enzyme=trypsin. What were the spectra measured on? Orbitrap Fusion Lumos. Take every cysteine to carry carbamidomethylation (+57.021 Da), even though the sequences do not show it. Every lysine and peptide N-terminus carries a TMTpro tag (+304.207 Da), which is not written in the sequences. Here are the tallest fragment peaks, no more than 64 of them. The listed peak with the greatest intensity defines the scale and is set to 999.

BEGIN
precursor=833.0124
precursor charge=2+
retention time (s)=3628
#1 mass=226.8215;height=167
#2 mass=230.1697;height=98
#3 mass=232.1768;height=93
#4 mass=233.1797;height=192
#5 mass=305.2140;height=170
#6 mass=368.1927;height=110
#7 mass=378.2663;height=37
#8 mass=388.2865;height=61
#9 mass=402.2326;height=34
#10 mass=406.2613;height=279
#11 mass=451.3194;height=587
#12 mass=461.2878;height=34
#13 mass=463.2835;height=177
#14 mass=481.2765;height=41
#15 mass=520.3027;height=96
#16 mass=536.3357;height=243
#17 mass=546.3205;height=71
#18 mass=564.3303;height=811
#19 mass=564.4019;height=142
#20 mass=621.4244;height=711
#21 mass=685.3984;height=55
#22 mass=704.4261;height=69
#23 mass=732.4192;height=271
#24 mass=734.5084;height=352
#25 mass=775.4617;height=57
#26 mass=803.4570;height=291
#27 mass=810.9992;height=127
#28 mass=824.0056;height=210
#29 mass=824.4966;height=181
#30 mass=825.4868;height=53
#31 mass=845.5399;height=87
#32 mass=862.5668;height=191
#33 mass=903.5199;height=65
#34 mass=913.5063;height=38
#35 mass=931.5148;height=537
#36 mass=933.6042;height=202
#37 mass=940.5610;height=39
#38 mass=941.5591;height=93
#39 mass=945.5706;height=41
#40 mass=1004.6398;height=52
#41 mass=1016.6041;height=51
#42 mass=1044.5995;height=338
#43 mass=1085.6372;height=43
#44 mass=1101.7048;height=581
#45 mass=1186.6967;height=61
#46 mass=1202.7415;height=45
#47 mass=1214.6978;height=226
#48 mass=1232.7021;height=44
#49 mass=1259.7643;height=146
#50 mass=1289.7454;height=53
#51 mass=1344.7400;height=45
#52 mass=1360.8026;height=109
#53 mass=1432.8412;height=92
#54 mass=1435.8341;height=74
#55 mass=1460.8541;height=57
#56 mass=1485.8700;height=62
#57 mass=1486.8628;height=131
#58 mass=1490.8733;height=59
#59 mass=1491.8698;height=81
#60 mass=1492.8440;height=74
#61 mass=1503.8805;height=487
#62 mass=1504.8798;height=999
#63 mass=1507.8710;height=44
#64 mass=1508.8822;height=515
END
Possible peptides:
- TGTPAAQIGLK 0.99
Modifications: only the fixed ones; Monoisotopic mass: 1664.0118 Da; Intensity explained: 59%; Cleavages seen: 10 of 10; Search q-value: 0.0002; Observed mass: 1664.010 Da; Residues whose order the peaks leave open: none
Assignments:
- 451.32: y1
- 564.40: y2
- 621.42: y3
- 734.51: y4
- 862.57: y5
- 933.60: y6
- 1004.64: y7
- 1202.74: y9
- 1259.76: y10
- 406.26: b1
- 463.28: b2
- 564.33: b3
- 732.42: b5
- 803.46: b6
- 931.51: b7
- 1044.60: b8
- 1214.70: b10
- 845.54: y5-NH3
- 546.32: b3-H2O
- 913.51: b7-H2O
- 378.27: a1
- 536.34: a3
- 704.43: a5
- 775.46: a6
- 903.52: a7
- 1016.60: a8
- 824.01: prec-H2O++
- 824.50: prec-NH3++
- 368.19: internal PAAQ
- 481.28: internal PAAQI
- 305.21: intact tag